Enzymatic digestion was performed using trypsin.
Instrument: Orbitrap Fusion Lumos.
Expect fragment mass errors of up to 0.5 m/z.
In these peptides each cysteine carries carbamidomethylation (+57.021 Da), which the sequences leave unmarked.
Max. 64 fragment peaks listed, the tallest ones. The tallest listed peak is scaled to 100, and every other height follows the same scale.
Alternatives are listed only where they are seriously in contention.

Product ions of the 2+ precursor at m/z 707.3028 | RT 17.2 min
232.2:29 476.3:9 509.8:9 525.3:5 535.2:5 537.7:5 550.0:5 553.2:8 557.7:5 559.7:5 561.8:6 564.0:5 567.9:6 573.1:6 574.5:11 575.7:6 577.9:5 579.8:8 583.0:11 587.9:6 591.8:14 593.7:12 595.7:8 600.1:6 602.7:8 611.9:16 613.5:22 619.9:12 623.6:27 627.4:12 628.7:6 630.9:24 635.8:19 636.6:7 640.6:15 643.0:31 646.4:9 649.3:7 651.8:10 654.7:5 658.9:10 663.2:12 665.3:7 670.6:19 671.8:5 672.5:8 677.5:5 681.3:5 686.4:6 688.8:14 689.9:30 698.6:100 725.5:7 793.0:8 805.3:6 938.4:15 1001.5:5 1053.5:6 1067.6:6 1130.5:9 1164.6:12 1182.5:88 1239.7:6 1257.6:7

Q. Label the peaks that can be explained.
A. y2 +GR (232.2), y4 +ED (476.3), y9++ (509.8), y10++ +E (574.5), y11++ +H (643.0), b4 (525.3), b8 (938.4), b9 +E (1067.6), b10 +D (1182.5), b10++ (591.8), b11 +G (1239.7), y5-H2O (573.1), y9-NH3 (1001.5), y10-NH3 (1130.5), b6-H2O (649.3), b7-H2O (805.3), b10-H2O (1164.6), precursor-H2O++ (698.6)

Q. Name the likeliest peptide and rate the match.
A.
* EHEEAARDEDGR (99%)